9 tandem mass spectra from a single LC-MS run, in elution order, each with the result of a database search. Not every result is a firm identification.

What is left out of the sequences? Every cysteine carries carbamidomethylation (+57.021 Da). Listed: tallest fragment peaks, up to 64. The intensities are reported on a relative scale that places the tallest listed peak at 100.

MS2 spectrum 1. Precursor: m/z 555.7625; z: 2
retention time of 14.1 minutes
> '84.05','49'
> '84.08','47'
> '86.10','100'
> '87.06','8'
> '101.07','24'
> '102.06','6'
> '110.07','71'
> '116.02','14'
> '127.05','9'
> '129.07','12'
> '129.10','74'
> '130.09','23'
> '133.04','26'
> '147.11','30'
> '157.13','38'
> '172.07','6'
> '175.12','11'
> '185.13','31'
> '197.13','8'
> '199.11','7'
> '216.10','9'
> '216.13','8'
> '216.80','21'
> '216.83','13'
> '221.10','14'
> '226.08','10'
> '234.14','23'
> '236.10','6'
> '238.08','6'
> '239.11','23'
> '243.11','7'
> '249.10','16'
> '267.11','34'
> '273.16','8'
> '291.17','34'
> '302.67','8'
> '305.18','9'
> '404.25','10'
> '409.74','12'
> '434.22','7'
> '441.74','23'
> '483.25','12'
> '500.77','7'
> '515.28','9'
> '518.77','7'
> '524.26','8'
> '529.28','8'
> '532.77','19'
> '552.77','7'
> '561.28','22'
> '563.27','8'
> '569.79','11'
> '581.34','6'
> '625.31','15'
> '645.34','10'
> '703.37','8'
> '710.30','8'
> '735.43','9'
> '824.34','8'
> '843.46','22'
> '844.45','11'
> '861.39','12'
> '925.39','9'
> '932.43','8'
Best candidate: IATNM[+15.9949]EEASK with an M+1 precursor, probability 0.99
Calculated mass: 1108.5070 Da | Species: Echinococcus multilocularis | Observed mass: 1109.510 Da (M+1 peak)
Assigned peaks: imm(L/I) 86.10 | y1-H2O 129.10 | imm(E-H2O) 84.05 | imm(K-NH3) 84.08 | a2 157.13 | b2 185.13 | y1 147.11 | y2 234.14 | y1-NH3 130.09 | y8-CH4SO 861.39 | b5-CH4SO 483.25 | y8 925.39 | y3 305.18 | y6 710.30 | y9-CH4SO 932.43 | imm(N) 87.06 | y5 563.27 | y2-H2O 216.13 | y7 824.34 | y4 434.22 | imm(E) 102.06

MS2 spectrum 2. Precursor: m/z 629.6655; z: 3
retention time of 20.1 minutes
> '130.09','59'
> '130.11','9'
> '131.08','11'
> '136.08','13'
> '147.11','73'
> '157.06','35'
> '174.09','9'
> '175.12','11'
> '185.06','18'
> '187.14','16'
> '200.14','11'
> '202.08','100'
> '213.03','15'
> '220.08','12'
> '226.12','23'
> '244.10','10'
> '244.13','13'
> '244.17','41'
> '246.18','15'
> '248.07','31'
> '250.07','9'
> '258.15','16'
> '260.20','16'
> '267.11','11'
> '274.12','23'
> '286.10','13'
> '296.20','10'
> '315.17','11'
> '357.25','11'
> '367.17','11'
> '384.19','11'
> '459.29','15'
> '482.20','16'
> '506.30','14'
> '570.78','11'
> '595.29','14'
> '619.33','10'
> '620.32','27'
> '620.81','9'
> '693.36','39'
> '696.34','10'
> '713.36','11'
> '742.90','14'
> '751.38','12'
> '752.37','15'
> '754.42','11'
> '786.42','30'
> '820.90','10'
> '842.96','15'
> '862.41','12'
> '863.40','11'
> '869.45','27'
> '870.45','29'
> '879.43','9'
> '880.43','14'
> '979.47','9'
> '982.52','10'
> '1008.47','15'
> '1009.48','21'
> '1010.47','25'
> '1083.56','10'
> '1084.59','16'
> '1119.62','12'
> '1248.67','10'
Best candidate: SNLSVHEDKDRVPYVK with an M+1 precursor, probability 0.99
Calculated mass: 1884.9694 Da | Species: Echinococcus multilocularis | Observed mass: 1885.975 Da (M+1 peak)
Assigned peaks: b2 202.08 | y1 147.11 | y1-NH3 130.09 | y11++ 693.36 | y13++ 786.42 | b15++ 870.45 | b6-H2O 620.32 | b9 1010.47 | b2-NH3 185.06 | y14++ 842.96 | y2 246.18 | y4 506.30 | y12++ 742.90 | internal-DK 244.13 | imm(Y) 136.08 | y9 1119.62 | b3 315.17 | b7++ 384.19 | internal-HE 267.11 | y10 1248.67 | b14++ 820.90 | a2 174.09

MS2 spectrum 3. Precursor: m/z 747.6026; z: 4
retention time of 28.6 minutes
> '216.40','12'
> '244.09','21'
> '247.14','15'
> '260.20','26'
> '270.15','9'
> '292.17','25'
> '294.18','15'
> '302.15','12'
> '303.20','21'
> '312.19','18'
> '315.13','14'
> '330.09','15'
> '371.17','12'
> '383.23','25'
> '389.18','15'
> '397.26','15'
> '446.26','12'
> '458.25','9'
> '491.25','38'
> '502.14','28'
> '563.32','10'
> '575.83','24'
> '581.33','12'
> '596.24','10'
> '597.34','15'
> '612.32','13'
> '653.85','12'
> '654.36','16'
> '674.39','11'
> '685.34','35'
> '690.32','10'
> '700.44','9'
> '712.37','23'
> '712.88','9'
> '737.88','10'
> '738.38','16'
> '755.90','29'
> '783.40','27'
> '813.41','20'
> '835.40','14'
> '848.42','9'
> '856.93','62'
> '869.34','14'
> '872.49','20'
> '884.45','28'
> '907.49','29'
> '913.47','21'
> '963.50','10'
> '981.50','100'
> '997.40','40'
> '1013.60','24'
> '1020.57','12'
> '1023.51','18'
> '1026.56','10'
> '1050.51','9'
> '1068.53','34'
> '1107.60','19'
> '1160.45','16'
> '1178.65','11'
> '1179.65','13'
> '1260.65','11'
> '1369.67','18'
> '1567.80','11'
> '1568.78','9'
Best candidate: HNASAN[+0.9840]GTDAGYLSDSSLAAHTASARPWR with an M+2 precursor, probability 0.70; HN[+0.9840]ASANGTDAGYLSDSSLAAHTASARPWR with an M+2 precursor, probability 0.20
Species: Echinococcus multilocularis | Observed mass: 2986.381 Da (M+2 peak)
Assigned peaks under the best match: y16++ 856.93 | b11 997.40 | y14++ 755.90 | y13++ 712.37 | internal-AN[+0.9840]G 244.09 | y17++ 913.47 | y15++ 813.41 | y19++ 1023.51 | b12 1160.45 | b9 869.34 | y11++ 612.32 | b6 596.24 | y16-NH3++ 848.42 | y3 458.25 | y20-NH3++ 1050.51

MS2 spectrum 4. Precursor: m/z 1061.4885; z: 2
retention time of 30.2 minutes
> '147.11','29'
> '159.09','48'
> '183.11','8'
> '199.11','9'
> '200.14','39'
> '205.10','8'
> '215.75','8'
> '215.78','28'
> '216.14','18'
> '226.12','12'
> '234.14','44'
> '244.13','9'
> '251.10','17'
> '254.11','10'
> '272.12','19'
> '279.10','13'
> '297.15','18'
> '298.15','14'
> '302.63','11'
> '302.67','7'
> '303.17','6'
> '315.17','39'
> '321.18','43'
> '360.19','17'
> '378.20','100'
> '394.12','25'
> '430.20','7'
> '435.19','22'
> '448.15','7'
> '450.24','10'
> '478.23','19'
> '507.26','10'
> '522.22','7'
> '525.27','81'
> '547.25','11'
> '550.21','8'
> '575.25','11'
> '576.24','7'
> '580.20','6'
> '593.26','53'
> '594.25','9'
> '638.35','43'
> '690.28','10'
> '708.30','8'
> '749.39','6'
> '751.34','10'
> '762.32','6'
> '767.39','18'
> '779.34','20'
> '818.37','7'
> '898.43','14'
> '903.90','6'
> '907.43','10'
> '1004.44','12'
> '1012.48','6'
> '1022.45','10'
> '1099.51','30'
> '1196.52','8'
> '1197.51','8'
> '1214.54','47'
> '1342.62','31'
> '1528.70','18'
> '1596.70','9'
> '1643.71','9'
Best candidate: AKDYDWKDSNMELFGSSK with an M+1 precursor, probability 0.99
Calculated mass: 2119.9521 Da | Species: Echinococcus multilocularis | Observed mass: 2120.962 Da (M+1 peak)
Assigned peaks: y4 378.20 | y5 525.27 | b5 593.26 | imm(W) 159.09 | y11 1214.54 | y2 234.14 | y3 321.18 | y6 638.35 | b2 200.14 | b3 315.17 | y12 1342.62 | y10 1099.51 | y1 147.11 | internal-DYD 394.12 | b6 779.34 | b4 478.23 | y7 767.39 | y13 1528.70 | y2-H2O 216.14 | b3-H2O 297.15 | internal-DY-CO 251.10 | y4-H2O 360.19 | y8 898.43 | internal-DY 279.10 | b8-H2O 1004.44 | b5-H2O 575.25 | a4 450.24 | b7 907.43 | a6 751.34 | b8 1022.45 | y5-H2O 507.26 | b13 1596.70 | y14 1643.71 | internal-KD 244.13 | b2-NH3 183.11 | internal-FG 205.10 | y11-H2O 1196.52 | y11-NH3 1197.51 | internal-KDYD 522.22 | internal-DSNM 448.15 | b5-NH3 576.24 | y9 1012.48 | y3-H2O 303.17 | internal-DYDW 580.20 | y7-H2O 749.39 | y15++ 903.90

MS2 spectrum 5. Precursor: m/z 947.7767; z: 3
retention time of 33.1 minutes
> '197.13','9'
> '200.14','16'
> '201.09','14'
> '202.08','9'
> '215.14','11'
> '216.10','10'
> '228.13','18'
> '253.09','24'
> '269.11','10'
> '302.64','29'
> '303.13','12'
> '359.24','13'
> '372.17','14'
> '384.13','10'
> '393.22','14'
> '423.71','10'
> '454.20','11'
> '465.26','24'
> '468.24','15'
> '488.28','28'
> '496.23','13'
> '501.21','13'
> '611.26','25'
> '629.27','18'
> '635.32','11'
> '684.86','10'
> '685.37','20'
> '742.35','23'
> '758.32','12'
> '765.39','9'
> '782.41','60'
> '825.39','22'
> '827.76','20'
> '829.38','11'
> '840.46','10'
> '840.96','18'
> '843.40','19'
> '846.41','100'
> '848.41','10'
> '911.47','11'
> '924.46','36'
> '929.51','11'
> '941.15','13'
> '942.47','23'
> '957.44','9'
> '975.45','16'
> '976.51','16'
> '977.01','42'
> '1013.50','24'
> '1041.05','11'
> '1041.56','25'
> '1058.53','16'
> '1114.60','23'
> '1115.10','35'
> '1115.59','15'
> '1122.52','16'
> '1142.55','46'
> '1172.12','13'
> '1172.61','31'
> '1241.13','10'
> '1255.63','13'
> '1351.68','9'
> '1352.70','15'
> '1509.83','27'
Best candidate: AYHEQLTVAEITNSCFEPNNQM[+15.9949]VK with an M+2 precursor, probability 0.98
Calculated mass: 2838.2953 Da | Species: Echinococcus multilocularis | Observed mass: 2840.308 Da (M+2 peak)
Assigned peaks: y7 846.41 | y7-CH4SO 782.41 | b10 1142.55 | b8-H2O 924.46 | b5-H2O 611.26 | b9 1013.50 | b6 742.35 | b8 942.47 | b7-H2O 825.39 | b7 843.40 | b5 629.27 | y8 975.45 | y9-CH4SO 1058.53 | y9 1122.52 | b3 372.17 | y3 393.22 | b4 501.21 | b11 1255.63 | internal-TNS 303.13 | internal-PNNQ 454.20 | y7-NH3 829.38 | y5 635.32 | y7++ 423.71 | y8-H2O 957.44

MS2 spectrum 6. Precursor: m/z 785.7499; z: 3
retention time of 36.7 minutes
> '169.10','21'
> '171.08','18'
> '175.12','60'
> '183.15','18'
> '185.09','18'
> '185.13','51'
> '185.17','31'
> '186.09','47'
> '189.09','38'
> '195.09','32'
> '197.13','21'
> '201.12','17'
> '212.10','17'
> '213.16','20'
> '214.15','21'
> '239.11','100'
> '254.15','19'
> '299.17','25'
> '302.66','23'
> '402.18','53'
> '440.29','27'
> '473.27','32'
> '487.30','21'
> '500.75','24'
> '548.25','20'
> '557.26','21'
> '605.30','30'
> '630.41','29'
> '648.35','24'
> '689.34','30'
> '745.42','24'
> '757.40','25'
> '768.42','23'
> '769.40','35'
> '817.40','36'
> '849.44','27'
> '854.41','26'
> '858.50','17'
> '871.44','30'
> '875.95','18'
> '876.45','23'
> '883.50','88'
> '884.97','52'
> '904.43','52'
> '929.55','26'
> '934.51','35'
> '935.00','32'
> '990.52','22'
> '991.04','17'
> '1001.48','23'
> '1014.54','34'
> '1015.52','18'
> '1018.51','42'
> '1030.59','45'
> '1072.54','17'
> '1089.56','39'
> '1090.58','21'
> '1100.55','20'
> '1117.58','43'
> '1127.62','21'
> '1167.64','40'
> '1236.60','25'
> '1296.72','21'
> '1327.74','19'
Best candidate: STGQLVATQTAEHTALDAATLVR with an M+1 precursor, probability 0.99
Calculated mass: 2353.2238 Da | Species: Echinococcus multilocularis | Observed mass: 2354.228 Da (M+1 peak)
Assigned peaks: y1 175.12 | y17++ 884.97 | y10 1030.59 | y11 1167.64 | b2 189.09 | y18++ 934.51 | y6 630.41 | y16++ 849.44 | b17-NH3++ 854.41 | y9 929.55 | internal-GQL 299.17 | y7 745.42 | y17-NH3++ 876.45 | b22++ 1090.58 | y12 1296.72 | b2-H2O 171.08 | y17-H2O++ 875.95 | y19++ 991.04 | y8 858.50

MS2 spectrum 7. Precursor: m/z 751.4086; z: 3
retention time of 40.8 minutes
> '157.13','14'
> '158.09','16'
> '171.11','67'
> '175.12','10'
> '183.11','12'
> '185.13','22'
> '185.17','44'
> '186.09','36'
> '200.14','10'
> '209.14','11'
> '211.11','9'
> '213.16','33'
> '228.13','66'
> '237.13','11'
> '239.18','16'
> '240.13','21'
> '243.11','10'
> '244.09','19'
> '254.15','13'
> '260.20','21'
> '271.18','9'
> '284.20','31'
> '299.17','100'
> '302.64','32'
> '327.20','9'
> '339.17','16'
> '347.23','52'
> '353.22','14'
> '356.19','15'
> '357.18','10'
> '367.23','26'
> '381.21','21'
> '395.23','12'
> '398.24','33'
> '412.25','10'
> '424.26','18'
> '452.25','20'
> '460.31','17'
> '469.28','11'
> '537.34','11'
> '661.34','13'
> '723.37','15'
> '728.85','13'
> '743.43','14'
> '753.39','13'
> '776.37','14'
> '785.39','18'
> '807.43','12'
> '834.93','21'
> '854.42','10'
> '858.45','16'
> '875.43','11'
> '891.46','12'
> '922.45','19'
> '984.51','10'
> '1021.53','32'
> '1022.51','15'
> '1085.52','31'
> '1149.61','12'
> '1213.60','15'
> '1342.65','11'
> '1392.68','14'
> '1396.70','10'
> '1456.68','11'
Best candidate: GLLNAIVINEKYDAM[+15.9949]EISLK with an M+2 precursor, probability 0.99
Calculated mass: 2249.1977 Da | Species: Echinococcus multilocularis | Observed mass: 2251.204 Da (M+2 peak)
Assigned peaks: internal-LNA 299.17 | b2 171.11 | y3 347.23 | b4 398.24 | y9 1085.52 | b3 284.20 | y14++ 834.93 | b4-NH3 381.21 | y2 260.20 | b5-NH3 452.25 | y8 922.45 | y13++ 785.39 | y4 460.31 | internal-INE-H2O 339.17 | y10 1213.60 | y7-CH4SO 743.43 | y13-CH4SO++ 753.39 | y12++ 728.85 | y10-CH4SO 1149.61 | y7 807.43 | y15++ 891.46 | y11 1342.65 | y12 1456.68 | b5 469.28 | internal-LLNA 412.25 | internal-INE 357.18 | internal-VIN 327.20

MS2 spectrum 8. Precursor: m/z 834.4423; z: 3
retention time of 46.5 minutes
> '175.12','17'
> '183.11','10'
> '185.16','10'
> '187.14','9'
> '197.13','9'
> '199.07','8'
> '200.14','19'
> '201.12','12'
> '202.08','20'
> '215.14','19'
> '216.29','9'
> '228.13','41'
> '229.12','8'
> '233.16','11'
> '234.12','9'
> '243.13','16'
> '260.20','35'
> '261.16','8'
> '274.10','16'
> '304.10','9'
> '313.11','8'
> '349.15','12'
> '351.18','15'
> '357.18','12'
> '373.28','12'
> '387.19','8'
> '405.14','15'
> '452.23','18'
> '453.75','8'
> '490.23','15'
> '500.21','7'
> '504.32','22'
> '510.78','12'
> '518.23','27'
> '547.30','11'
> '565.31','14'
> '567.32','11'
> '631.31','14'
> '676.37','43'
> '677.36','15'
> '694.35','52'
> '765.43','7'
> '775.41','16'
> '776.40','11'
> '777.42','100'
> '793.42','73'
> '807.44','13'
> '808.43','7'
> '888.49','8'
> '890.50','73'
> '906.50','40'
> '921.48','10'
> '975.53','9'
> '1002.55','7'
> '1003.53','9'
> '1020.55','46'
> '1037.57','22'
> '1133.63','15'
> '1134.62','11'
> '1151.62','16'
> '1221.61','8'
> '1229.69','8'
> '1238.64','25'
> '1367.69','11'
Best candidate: VNHTLEVLNLESNFITGDMILK with an M+1 precursor, probability 0.99
Calculated mass: 2499.3043 Da | Observed mass: 2500.305 Da (M+1 peak)
Assigned peaks: y7 777.42 | b7 793.42 | y8 890.50 | b6 694.35 | b9 1020.55 | y6 676.37 | internal-LN 228.13 | b8 906.50 | y2 260.20 | y11 1238.64 | y4 504.32 | y9 1037.57 | internal-SN 202.08 | internal-TL 215.14 | internal-LN-CO 200.14 | b4 452.23 | y10 1151.62 | internal-TGD 274.10 | internal-LE 243.13 | b7-H2O 775.41 | b3 351.18 | b10 1133.63 | internal-TGDM 405.14 | b5 565.31 | y3 373.28 | internal-NLE 357.18 | b9++ 510.78 | internal-SNF 349.15 | b10++ 567.32 | internal-FI-CO 233.16 | b5-H2O 547.30 | y12 1367.69 | internal-TL-H2O 197.13 | y3++ 187.14 | internal-GDM 304.10 | y11-NH3 1221.61 | internal-ITGD 387.19 | b8++ 453.75 | internal-FI 261.16 | b8-H2O 888.49

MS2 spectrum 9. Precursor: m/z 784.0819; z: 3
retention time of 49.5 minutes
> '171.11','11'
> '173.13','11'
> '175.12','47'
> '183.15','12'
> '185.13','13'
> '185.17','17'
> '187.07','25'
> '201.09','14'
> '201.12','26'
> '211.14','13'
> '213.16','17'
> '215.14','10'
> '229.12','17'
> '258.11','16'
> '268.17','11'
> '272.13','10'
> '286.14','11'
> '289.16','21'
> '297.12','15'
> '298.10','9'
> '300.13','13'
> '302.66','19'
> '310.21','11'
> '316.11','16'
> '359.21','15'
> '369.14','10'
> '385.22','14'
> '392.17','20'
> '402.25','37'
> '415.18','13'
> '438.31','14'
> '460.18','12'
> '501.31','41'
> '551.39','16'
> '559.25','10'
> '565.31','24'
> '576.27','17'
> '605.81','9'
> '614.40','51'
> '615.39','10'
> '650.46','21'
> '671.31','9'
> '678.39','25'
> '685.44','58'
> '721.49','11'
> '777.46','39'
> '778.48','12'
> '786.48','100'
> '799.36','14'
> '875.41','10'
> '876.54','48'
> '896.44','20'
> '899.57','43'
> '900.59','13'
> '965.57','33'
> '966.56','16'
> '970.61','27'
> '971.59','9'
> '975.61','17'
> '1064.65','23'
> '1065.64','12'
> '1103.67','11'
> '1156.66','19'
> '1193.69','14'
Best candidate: QGQYVPMAIEEQVVVIYAGVR with an M+1 precursor, probability 0.99
Calculated mass: 2348.2199 Da | Species: Echinococcus multilocularis | Observed mass: 2349.224 Da (M+1 peak)
Assigned peaks: y8 876.54 | y1 175.12 | y7 777.46 | y4 402.25 | y6 678.39 | y5 565.31 | y9 975.61 | b5 576.27 | b3-NH3 297.12 | y4-NH3 385.22 | b4-NH3 460.18 | y10 1103.67 | b5-NH3 559.25 | b8 875.41 | internal-PMAIEE 671.31

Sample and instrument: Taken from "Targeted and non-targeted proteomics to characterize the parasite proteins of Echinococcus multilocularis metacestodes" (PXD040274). The analysed material came from Echinococcus multilocularis. Sample conditions: material: metacestode vesicle tissue; method: nanoLC C18, Q Exactive, data-dependent label-free. Digest: trypsin. The data were collected using HCD fragmentation.